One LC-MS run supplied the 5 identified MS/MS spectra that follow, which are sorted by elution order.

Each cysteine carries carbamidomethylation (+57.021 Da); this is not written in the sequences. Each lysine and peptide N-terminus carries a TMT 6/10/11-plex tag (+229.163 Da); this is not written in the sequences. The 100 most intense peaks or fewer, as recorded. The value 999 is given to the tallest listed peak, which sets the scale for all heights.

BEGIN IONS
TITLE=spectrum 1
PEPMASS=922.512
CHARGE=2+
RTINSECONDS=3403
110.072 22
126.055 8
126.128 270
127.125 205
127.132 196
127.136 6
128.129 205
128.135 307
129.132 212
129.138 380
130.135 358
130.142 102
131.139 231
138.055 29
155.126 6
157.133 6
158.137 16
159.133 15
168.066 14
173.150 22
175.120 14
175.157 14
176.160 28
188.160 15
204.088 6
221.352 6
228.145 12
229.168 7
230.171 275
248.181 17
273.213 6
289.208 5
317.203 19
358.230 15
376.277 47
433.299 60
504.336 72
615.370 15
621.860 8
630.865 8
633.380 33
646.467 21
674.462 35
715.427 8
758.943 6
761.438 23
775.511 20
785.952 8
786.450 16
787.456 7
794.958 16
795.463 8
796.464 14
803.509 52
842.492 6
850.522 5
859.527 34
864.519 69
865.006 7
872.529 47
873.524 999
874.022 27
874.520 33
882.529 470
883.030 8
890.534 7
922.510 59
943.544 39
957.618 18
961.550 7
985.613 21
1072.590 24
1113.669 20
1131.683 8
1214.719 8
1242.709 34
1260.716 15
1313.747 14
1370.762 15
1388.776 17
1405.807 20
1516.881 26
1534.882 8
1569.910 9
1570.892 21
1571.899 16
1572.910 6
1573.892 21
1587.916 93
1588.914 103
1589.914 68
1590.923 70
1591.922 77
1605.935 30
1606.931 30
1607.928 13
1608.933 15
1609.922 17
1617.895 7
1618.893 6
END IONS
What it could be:
  SKES(ph)LQEAGK	high, 99%
Protein match: Monocarboxylate transporter 1 (Slc16a1, P53986)
Identified fragments: tag reporter = 126.13, tag reporter = 127.13, tag reporter = 127.13, tag reporter = 127.14, tag reporter = 128.13, tag reporter = 128.14, tag reporter = 129.13, tag reporter = 129.14, tag reporter = 130.14, tag reporter = 130.14, tag reporter = 131.14, whole tag = 230.17, a1 = 289.21, b1 = 317.20, y1 = 376.28, y2 = 433.30, y3 = 504.34, y4-H2O = 615.37, b7-H3PO4²⁺ = 621.86, y4 = 633.38, a2 = 646.47, b2 = 674.46, y9-H3PO4²⁺ = 715.43, y5 = 761.44, a3 = 775.51, b3 = 803.51, b4-H3PO4 = 872.53, prec-H3PO4²⁺ = 873.52, prec-H3PO4²⁺ iso1 = 874.02, prec-H3PO4²⁺ iso2 = 874.52, prec²⁺ = 922.51, y7-H3PO4 = 943.54, b5-H3PO4 = 985.61, y8-H3PO4 = 1072.59, b6-H3PO4 = 1113.67, b7-H3PO4 = 1242.71, b8-H3PO4 = 1313.75, b9-H3PO4 = 1370.76

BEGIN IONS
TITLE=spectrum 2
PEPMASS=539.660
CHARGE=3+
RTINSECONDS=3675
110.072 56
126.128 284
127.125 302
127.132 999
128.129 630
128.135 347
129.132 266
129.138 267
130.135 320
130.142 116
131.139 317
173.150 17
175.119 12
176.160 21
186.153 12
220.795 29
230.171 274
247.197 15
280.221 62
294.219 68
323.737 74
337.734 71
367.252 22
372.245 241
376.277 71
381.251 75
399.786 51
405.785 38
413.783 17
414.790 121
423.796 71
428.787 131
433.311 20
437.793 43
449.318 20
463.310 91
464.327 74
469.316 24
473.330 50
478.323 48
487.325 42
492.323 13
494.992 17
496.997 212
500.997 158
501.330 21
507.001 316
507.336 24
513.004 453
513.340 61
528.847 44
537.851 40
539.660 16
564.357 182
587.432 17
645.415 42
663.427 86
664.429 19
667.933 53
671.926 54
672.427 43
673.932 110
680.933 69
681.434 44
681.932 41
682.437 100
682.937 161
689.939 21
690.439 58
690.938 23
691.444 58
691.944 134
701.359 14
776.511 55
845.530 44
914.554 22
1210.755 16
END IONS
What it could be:
  KSS(ph)LVTSK	high, 98%
Protein match: Alpha-endosulfine (Ensa, P60840)
Identified fragments: tag reporter = 126.13, tag reporter = 127.13, tag reporter = 127.13, tag reporter = 128.13, tag reporter = 128.14, tag reporter = 129.13, tag reporter = 129.14, tag reporter = 130.14, tag reporter = 130.14, tag reporter = 131.14, whole tag = 230.17, b1²⁺ = 294.22, b2²⁺ = 337.73, b3-H3PO4²⁺ = 372.25, y1 = 376.28, b4-H3PO4²⁺ = 428.79, y2 = 463.31, b5-H3PO4²⁺ = 478.32, prec-H3PO4³⁺ = 507.00, prec-H3PO4³⁺ iso1 = 507.34, b6-H3PO4²⁺ = 528.85, prec³⁺ = 539.66, y3 = 564.36, b1 = 587.43, y4-H2O = 645.42, y4 = 663.43, y4 iso1 = 664.43, y5 = 776.51, y6-H3PO4 = 845.53

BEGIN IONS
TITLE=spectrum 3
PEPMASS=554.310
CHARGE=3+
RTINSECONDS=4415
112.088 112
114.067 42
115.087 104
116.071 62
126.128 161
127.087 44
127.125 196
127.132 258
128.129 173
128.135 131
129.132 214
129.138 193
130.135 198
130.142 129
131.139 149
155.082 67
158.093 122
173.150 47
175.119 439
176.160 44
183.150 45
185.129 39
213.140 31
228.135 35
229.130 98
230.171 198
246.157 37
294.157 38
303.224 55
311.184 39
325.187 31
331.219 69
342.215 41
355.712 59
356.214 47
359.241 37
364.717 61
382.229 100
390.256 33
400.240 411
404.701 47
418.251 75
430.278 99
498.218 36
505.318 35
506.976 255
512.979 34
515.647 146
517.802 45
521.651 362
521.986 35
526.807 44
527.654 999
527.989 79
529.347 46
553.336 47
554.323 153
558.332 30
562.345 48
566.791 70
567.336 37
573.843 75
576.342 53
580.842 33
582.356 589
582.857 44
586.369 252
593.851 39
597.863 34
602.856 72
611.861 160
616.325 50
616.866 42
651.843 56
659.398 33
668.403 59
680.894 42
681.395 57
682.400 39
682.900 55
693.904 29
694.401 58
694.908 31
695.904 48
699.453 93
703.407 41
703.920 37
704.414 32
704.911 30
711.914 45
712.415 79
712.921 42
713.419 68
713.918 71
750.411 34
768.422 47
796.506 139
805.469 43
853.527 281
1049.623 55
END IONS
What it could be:
  TS(ph)PGRGPLGVALAR	high, 99%
Protein match: Inactive phospholipase C-like protein 2 (Plcl2, Q8K394)
Identified fragments: R-NH3 immonium = 112.09, tag reporter = 126.13, int(PG-CO) = 127.09, tag reporter = 127.13, tag reporter = 127.13, tag reporter = 128.13, tag reporter = 128.14, tag reporter = 129.13, tag reporter = 129.14, tag reporter = 130.14, tag reporter = 130.14, tag reporter = 131.14, int(PG) = 155.08, y1-NH3 = 158.09, y1 = 175.12, int(AL) = 185.13, int(GVA) = 228.14, y2-NH3 = 229.13, whole tag = 230.17, y2 = 246.16, a1 = 303.22, int(PGR) = 311.18, int(GPLG) = 325.19, b1 = 331.22, y3-NH3 = 342.22, b5-H3PO4²⁺ = 355.71, b5-H3PO4²⁺ iso1 = 356.21, y3 = 359.24, b2-H3PO4 = 400.24, b5²⁺ = 404.70, y4 = 430.28, b2 = 498.22, y10²⁺ = 505.32, b9-H3PO4²⁺ = 517.80, prec-H3PO4³⁺ = 521.65, prec-H3PO4³⁺ iso1 = 521.99, y5 = 529.35, b9²⁺ = 566.79, b10-H3PO4²⁺ = 567.34, y12-NH3²⁺ = 573.84, y12²⁺ = 582.36, y12²⁺ iso1 = 582.86, y6 = 586.37, b11-H3PO4²⁺ = 602.86, b10²⁺ = 616.33, y13-H3PO4²⁺ = 616.87, b11²⁺ = 651.84, b12-H3PO4²⁺ = 659.40, y7 = 699.45, y8 = 796.51, y9 = 853.53, y11-NH3 = 1049.62

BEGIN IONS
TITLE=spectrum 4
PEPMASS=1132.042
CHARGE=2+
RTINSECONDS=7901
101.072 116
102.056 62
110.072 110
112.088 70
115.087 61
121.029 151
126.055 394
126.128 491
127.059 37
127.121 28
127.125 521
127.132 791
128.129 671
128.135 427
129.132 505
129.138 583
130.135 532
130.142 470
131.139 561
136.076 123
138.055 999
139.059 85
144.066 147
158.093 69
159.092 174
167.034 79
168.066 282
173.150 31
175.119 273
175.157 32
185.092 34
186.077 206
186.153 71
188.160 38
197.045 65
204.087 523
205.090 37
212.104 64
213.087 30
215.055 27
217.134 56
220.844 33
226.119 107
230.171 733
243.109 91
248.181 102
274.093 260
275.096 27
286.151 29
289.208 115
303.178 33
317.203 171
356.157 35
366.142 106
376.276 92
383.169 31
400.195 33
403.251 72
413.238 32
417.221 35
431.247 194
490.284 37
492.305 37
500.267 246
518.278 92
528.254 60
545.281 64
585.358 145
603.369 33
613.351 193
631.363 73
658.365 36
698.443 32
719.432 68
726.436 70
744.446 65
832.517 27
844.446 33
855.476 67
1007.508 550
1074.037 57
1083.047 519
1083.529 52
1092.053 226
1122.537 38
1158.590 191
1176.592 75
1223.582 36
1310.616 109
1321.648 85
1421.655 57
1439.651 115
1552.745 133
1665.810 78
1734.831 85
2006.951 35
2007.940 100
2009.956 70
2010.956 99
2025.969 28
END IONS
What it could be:
  SNS(ph)LLESTDYWLQNQR	high, 98%
Protein match: A-kinase anchor protein SPHKAP (Sphkap, Q6NSW3)
Identified fragments: Q immonium = 101.07, E immonium = 102.06, R-NH3 immonium = 112.09, tag reporter = 126.13, tag reporter = 127.12, tag reporter = 127.13, tag reporter = 127.13, tag reporter = 128.13, tag reporter = 128.14, tag reporter = 129.13, tag reporter = 129.14, tag reporter = 130.14, tag reporter = 130.14, tag reporter = 131.14, Y immonium = 136.08, y1-NH3 = 158.09, W immonium = 159.09, y1 = 175.12, whole tag = 230.17, y2-NH3 = 286.15, a1 = 289.21, y2 = 303.18, b1 = 317.20, y3-NH3 = 400.20, a2 = 403.25, b2-H2O = 413.24, y3 = 417.22, b2 = 431.25, b3-H3PO4 = 500.27, y4-NH3 = 528.25, y4 = 545.28, b4-H3PO4 = 613.35, y5 = 658.37, b5-H3PO4 = 726.44, y6 = 844.45, b6-H3PO4 = 855.48, y7 = 1007.51, prec-H3PO4²⁺ = 1083.05, y8 = 1122.54, b9-H3PO4 = 1158.59, y9 = 1223.58, y10 = 1310.62, b10-H3PO4 = 1321.65, y11-H2O = 1421.66, y11 = 1439.65, y12 = 1552.75, y13 = 1665.81, y14-H3PO4 = 1734.83

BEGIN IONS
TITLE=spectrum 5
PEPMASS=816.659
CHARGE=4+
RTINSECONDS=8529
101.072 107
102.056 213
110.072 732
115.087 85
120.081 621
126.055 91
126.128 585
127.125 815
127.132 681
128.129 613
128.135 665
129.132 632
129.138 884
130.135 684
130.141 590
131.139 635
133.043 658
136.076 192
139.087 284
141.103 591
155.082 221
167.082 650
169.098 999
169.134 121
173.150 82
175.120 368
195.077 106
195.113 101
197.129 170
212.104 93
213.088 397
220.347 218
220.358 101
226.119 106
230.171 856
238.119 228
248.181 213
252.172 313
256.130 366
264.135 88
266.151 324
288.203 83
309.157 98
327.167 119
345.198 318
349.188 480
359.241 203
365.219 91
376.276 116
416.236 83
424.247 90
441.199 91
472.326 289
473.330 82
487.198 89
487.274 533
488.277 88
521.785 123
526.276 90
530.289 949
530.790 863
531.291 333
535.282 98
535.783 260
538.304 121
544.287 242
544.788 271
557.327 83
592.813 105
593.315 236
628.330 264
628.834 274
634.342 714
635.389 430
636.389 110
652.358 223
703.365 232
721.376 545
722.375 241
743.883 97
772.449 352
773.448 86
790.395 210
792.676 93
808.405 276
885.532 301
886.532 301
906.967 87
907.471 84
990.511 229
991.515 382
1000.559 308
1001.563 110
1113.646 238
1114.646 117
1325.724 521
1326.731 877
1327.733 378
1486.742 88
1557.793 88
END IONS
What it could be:
  DAAFSSLS(ph)PPAVPASACPDLDLHYLALR	high, 98%
Protein match: TANK-binding kinase 1-binding protein 1 (Tbkbp1, A2A9T0)
Identified fragments: H immonium = 110.07, F immonium = 120.08, tag reporter = 126.13, tag reporter = 127.13, tag reporter = 127.13, tag reporter = 128.13, tag reporter = 128.14, tag reporter = 129.13, tag reporter = 129.14, tag reporter = 130.14, tag reporter = 130.14, tag reporter = 131.14, C(cam) immonium = 133.04, Y immonium = 136.08, y1 = 175.12, whole tag = 230.17, int(PAS-H2O) = 238.12, int(PAS) = 256.13, int(PPA) = 266.15, y2 = 288.20, int(PASA) = 327.17, b1 = 345.20, y3 = 359.24, int(PPAV) = 365.22, b2 = 416.24, int(PDLD) = 441.20, y4 = 472.33, y4 iso1 = 473.33, int(PASAC) = 487.20, b3 = 487.27, b3 iso1 = 488.28, y9²⁺ = 557.33, b4 = 634.34, y5 = 635.39, y5 iso1 = 636.39, b5-H2O = 703.37, b5 = 721.38, b5 iso1 = 722.38, y6 = 772.45, y6 iso1 = 773.45, b6-H2O = 790.40, b6 = 808.41, y7 = 885.53, y7 iso1 = 886.53, b8-H3PO4 = 990.51, y18²⁺ = 991.52, y8 = 1000.56, y8 iso1 = 1001.56, y9 = 1113.65, y9 iso1 = 1114.65, y11 = 1325.72

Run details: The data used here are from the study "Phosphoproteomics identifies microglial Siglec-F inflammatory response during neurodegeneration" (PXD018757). The sample was prepared from Mus musculus. Experimental condition: method: TMT labelled, phosphopeptide enrichment, LC-MS/MS. Proteolysis: trypsin. The spectra were recorded with HCD fragmentation.